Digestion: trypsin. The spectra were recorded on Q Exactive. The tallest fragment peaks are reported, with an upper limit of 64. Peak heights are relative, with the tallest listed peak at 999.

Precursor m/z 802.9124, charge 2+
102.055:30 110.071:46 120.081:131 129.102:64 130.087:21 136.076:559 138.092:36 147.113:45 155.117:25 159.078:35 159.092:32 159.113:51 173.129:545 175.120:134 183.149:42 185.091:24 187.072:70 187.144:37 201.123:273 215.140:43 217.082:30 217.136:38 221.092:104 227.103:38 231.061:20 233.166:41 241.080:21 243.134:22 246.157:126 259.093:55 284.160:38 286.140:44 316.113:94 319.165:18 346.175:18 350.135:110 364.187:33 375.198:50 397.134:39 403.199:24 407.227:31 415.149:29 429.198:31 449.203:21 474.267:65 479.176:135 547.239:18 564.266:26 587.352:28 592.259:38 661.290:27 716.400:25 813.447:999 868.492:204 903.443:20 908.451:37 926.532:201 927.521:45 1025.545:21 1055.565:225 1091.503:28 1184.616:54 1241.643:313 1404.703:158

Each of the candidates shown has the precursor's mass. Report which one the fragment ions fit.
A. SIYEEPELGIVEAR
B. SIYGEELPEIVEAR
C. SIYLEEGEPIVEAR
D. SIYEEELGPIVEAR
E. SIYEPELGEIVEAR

Best fit: B
The matched b and y ions number 9 for A, 15 for B, 11 for C, 9 for D and 10 for E.

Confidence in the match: 99%
Fragment matches: 102.055 Imm-E, 136.076 Imm-Y, 159.078 int. GE-CO, 173.129 a2, 175.120 y1, 187.072 int. GE, 201.123 b2, 215.140 int. EL-CO, 221.092 int. YG, 227.103 int. PE, 241.080 int. EE-H2O, 243.134 int. EL, 246.157 y2, 259.093 int. EE, 316.113 int. GEE, 346.175 b3-H2O, 350.135 int. YGE, 364.187 b3, 375.198 y3, 403.199 b4-H2O, 407.227 y7++, 429.198 int. GEEL, 474.267 y4, 479.176 int. YGEE, 587.352 y5, 716.400 y6, 813.447 y7, 926.532 y8, 1055.565 y9, 1184.616 y10, 1241.643 y11, 1404.703 y12